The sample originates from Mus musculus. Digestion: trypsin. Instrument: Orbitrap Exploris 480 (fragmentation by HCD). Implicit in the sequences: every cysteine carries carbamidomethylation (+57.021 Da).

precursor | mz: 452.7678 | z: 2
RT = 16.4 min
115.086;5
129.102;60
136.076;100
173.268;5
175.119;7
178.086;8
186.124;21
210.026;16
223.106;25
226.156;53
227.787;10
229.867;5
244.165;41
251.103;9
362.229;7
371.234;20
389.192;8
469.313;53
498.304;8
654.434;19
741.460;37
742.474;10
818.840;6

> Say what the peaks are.
244.165 y2, 469.313 y4, 654.434 y6, 741.460 y7, 371.234 y7²⁺, 251.103 b2, 129.102 y1-H2O, 226.156 y2-H2O, 362.229 y7-H2O²⁺, 223.106 a2, 186.124 internal-GK, 136.076 immonium Y

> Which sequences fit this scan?
YSGKPKPK [0.95]

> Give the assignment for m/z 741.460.
m/z 741.460 is due to y7, that is, the last 7 residues (SGKPKPK), charge 1+.

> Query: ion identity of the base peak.
m/z 136.076 is identified as immonium Y, representing the immonium ion of tyrosine.